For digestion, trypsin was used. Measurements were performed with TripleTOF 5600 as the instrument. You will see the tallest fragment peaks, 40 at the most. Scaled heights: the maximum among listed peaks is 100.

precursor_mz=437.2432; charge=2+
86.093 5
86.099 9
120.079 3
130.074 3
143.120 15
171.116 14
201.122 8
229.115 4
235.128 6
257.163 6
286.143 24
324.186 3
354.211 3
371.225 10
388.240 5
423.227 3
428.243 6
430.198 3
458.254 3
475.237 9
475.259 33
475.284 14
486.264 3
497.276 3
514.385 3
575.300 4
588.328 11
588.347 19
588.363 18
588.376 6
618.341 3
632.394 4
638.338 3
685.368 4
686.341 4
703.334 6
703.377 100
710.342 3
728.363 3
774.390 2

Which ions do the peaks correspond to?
[(388.240, "y(3)"), (475.259, "y(4)"), (588.347, "y(5)"), (703.377, "y(6)"), (171.116, "b(2)"), (286.143, "b(3)"), (486.264, "b(5)"), (257.163, "y(2)-NH3"), (685.368, "y(6)-H2O"), (686.341, "y(6)-NH3"), (143.120, "a(2)"), (428.243, "parent-H2O^2"), (430.198, "int DISN"), (86.099, "L/I immonium")]

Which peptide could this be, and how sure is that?
GLDISNVR
Probability correct: 95%